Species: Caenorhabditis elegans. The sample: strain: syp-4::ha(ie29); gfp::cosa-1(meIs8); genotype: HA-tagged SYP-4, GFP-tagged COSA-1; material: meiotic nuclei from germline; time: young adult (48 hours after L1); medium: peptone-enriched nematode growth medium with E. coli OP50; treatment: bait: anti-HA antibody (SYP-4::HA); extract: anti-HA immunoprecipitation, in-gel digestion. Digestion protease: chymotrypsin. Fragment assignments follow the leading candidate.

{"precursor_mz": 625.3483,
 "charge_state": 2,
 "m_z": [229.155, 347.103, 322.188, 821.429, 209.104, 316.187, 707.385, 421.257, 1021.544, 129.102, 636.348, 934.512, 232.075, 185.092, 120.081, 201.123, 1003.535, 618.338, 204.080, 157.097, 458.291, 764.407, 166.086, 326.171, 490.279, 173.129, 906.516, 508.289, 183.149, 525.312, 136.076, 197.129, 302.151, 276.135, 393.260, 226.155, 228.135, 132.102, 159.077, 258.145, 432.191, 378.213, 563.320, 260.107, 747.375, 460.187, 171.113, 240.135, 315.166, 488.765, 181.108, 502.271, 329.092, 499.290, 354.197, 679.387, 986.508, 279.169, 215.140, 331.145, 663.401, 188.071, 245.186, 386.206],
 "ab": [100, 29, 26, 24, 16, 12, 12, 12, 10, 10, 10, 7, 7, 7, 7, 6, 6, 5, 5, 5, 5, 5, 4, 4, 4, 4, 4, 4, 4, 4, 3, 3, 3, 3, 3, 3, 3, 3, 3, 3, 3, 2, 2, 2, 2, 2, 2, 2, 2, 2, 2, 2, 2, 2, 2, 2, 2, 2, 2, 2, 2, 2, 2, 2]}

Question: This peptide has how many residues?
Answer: The peptide is 13 residues long.

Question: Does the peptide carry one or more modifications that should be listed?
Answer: No, nothing to report.

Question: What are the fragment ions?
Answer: y1 +L at 132.102 | y2 +P at 229.155 | y3 +S at 316.187 | b2 +AH at 209.104 | b3 +L at 322.188 | b4 +V at 421.257 | b5 +S at 508.289 | b6 +Q at 636.348 | b7 +A at 707.385 | b7^2+ at 354.197 | b8 +G at 764.407 | b9 +G at 821.429 | b10 +L at 934.512 | b11 +S at 1021.544 | b5-H2O at 490.279 | b6-H2O at 618.338 | b8-NH3 at 747.375 | b11-H2O at 1003.535 | b11-H2O^2+ at 502.271 | a2 at 181.108 | a4 at 393.260 | a7 at 679.387 | a10 at 906.516 | internal-SP-CO at 157.097 | internal-GL at 171.113 | internal-LS-CO at 173.129 | internal-SP at 185.092 | internal-LS at 201.123 | internal-GGL at 228.135 | internal-GLS-H2O at 240.135 | internal-GLS at 258.145 | internal-VSQ at 315.166 | internal-VSQA at 386.206

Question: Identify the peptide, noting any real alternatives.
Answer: AHLVSQAGGLSPL
Posterior probability: 99%

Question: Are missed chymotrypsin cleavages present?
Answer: 2, C-terminal to L3 and L10.

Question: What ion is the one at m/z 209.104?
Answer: The peak at m/z 209.104 is b2: the first 2 residues (AH), charge 1+.

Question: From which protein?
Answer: U4/U6 small nuclear ribonucleoprotein Prp31 (prp-31, Q9N592), residues 238 to 250.

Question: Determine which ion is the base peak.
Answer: m/z 229.155 is labelled y2, which refers to the last 2 residues (PL), charge 1+.